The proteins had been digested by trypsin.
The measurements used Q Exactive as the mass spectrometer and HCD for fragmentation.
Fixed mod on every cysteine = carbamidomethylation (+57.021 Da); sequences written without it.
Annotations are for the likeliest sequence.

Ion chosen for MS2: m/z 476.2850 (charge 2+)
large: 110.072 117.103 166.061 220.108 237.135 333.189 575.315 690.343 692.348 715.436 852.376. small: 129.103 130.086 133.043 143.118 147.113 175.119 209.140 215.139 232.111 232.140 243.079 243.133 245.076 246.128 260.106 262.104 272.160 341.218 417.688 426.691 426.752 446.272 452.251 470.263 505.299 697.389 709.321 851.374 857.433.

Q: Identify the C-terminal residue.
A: Lysine, i.e. K.

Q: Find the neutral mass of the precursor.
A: 950.555 Da, obtained as 2 × (m/z − 1.00728).

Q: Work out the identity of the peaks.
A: y1 +K = 147.113, y5 = 505.299, y7 +PI = 715.436, y8++ +H = 426.752, b2 +VH = 237.135, y1-H2O = 129.103, y1-NH3 = 130.086, a2 = 209.140, int. TAV = 272.160, int. PISTA = 470.263, immonium H = 110.072

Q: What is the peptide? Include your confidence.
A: VHPISTAVK, 99%

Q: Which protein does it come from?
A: L-lactate dehydrogenase A chain (LDHA, P00340, Gallus gallus), residues 270 to 278.

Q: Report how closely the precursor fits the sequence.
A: The mass error is +0.6 ppm, as the calculated m/z is 476.2847.

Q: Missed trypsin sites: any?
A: Count: 0.

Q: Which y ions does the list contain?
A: y1, y5, y7 and y8.